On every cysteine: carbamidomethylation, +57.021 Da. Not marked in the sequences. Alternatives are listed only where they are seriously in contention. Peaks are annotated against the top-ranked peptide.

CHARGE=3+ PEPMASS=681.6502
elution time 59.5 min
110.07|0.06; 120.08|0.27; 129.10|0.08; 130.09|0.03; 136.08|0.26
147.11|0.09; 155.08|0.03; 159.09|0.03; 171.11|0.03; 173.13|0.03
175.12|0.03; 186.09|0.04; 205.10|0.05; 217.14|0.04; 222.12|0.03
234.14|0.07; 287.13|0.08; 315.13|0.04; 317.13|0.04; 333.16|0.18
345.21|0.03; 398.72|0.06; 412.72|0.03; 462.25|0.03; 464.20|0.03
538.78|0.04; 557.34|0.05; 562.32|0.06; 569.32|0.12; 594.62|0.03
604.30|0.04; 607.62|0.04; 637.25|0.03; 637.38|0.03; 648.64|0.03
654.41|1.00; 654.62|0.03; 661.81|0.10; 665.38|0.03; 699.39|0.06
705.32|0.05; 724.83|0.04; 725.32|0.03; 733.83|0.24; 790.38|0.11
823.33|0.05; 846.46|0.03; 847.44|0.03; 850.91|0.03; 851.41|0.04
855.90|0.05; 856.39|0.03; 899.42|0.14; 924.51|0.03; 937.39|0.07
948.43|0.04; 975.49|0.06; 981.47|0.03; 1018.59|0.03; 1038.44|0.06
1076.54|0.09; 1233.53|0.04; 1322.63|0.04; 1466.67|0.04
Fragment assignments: 110.07 immonium H, 120.08 immonium F, 129.10 y1-H2O, 130.09 y1-NH3, 147.11 y1, 205.10 b2, 234.14 y2, 317.13 GQM internal, 333.16 b3, 464.20 b4, 538.78 y9^2, 562.32 y5, 604.30 y10^2, 661.81 y11^2, 699.39 y6, 705.32 y12^2, 724.83 y13-H2O^2, 725.32 y13-NH3^2, 733.83 y13^2, 790.38 y14^2, 846.46 y7, 855.90 y15^2, 948.43 y17^2, 975.49 y8, 1076.54 y9, 1322.63 y11, 1466.67 y13
Suggested sequence: FGQMLGSN(+0.98)MTEFHSQISK, probability 98%
PTMs: deamidation on N8
Precursor error: +2.5 ppm
Intensity explained: 42%
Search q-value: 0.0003
Protein match: Cytoplasmic dynein 1 heavy chain 1 (Dync1h1, Q9JHU4)
Taxon: Mus musculus
Order not shown by the fragments: S14-I16

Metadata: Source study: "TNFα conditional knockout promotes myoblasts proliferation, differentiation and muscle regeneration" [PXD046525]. Biological source: Mus musculus. Sample conditions: material: primary myoblasts; genotype: floxed control (Tnf flox); time: 2 days differentiation; extract: nuclear protein fraction. Digested with trypsin. The mass spectrometer used was Orbitrap Exploris 480, with HCD as the fragmentation method.